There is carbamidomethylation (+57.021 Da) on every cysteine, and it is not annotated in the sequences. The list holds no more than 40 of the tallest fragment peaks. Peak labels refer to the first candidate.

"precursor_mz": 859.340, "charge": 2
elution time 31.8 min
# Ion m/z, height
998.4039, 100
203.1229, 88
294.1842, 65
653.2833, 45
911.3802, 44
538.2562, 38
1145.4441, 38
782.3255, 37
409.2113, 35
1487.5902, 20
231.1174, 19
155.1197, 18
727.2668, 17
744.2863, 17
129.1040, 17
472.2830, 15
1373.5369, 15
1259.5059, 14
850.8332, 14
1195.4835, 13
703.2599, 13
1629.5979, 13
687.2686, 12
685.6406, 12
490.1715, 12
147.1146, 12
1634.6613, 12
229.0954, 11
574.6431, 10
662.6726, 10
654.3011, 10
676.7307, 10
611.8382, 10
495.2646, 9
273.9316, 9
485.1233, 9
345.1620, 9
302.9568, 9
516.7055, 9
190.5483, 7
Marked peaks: y1 +K 147.1146, y2 +F 294.1842, y3 +D 409.2113, y4 +E 538.2562, y5 +D 653.2833, y6 +E 782.3255, y7 +E 911.3802, y8 +S 998.4039, y9 +M(ox) 1145.4441, y11 +NN 1373.5369, y11²⁺ 687.2686, y12 +N 1487.5902, y12²⁺ 744.2863, b2 +VM 231.1174, b3 +N 345.1620, y1-H2O 129.1040, y10-CH4SO 1195.4835, b6-NH3 703.2599, a2 203.1229, prec-NH3²⁺ 850.8332, int. NN 229.0954
Likeliest peptide: VMNNNM(ox)SEEDEDFK
Certainty: 99%
Alternatives: none in contention
Formula: C68H104N18O30S2
Calculated mass: 1716.6607 Da
Bond coverage: 11 of 13
Protein match: Ubiquitin carboxyl-terminal hydrolase 11 (USP11, P51784)
Position in protein: 290-303
Precursor neutral mass: 1716.665 Da
Residues whose order the peaks leave open: V1-M2

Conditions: The sample comes from Homo sapiens. The method of fragmentation was HCD.